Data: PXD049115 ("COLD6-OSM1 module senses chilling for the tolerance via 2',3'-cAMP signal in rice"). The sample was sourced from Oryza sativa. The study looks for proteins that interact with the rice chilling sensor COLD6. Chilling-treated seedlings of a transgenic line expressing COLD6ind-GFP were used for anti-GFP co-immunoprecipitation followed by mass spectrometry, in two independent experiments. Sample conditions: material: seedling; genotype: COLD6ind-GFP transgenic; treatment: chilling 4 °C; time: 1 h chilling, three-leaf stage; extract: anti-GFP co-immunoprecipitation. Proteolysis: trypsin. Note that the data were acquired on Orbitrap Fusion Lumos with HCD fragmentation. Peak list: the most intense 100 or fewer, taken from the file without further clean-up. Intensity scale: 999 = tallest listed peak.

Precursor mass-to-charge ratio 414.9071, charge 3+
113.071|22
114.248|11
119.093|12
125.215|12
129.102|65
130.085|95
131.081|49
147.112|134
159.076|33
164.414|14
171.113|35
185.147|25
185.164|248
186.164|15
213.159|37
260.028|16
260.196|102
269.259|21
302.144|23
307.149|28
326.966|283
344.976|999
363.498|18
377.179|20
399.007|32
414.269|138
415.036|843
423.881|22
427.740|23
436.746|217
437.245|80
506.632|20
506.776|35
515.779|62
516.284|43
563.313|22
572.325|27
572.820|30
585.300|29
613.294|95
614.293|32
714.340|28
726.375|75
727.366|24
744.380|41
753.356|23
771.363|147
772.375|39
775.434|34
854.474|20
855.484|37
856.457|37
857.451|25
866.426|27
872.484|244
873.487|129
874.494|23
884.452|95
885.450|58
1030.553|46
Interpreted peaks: y1 +K 147.112, y2 +I 260.196, y6 775.434, y7 +P 872.484, y7^2+ 436.746, y9 +GT 1030.553, y9^2+ 515.779, y10^2+ +L 572.325, b2 +VL 213.159, b8 854.474, b8^2+ 427.740, y1-18 129.102, y1-17 130.085, y9-18^2+ 506.776, y10-18^2+ 563.313, a2 185.164, int. PTREE 613.294, int. PTREEI 726.375, y7^2+ iso1 437.245, y9^2+ iso1 516.284, int. PTREE iso1 614.293, y7 iso1 873.487, y7 iso2 874.494
Putative peptide: VLGTPTREEIK
Confidence in the match: high
PTMs: none
Molecular formula: C54H95N15O18
Monoisotopic mass: 1241.6980 Da
Precursor error: +1.2 ppm
Explained intensity: 36%
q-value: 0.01
Residues the ladder does not order: G3-T4, T6-E8